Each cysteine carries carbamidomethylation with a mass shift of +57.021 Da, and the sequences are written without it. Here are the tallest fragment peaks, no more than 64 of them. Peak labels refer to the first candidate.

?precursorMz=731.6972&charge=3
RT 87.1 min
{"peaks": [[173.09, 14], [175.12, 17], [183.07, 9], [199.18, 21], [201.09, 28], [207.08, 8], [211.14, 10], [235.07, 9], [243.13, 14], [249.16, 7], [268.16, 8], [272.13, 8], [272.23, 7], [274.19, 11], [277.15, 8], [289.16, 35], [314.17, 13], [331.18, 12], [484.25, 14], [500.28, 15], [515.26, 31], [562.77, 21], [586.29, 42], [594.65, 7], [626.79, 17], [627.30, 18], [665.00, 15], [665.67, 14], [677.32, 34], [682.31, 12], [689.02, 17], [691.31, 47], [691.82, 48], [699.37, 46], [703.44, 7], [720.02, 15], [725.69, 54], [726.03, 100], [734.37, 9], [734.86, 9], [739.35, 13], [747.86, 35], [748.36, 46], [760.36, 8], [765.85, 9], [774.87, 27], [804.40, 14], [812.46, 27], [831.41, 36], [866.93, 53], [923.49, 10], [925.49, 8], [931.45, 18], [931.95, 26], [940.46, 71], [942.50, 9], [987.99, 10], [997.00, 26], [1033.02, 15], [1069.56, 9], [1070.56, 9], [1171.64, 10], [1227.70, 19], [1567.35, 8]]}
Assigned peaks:
mz,ion
173.09,a2
175.12,y1
183.07,b2-H2O
201.09,b2
243.13,internal EL
272.13,y2-NH3
289.16,y2
314.17,b3
515.26,y4
586.29,y5
665.00,y17+++
699.37,y6
725.69,precursor-H2O+++
726.03,precursor-NH3+++
739.35,y12++
774.87,y13++
812.46,y7
831.41,y14++
866.93,y15++
923.49,y8-H2O
931.45,y16-H2O++
931.95,y16-NH3++
940.46,y16++
987.99,y17-H2O++
997.00,y17++
1069.56,y9
1070.56,y9 M+1
Top hit: EAIFALAQIEQELIAPENR plus a calcium ion in place of two protons (+37.947 Da), site not determined, probability 0.90

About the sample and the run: Protein digestion was performed with trypsin. Instrument: Orbitrap Fusion Lumos; fragmentation: HCD.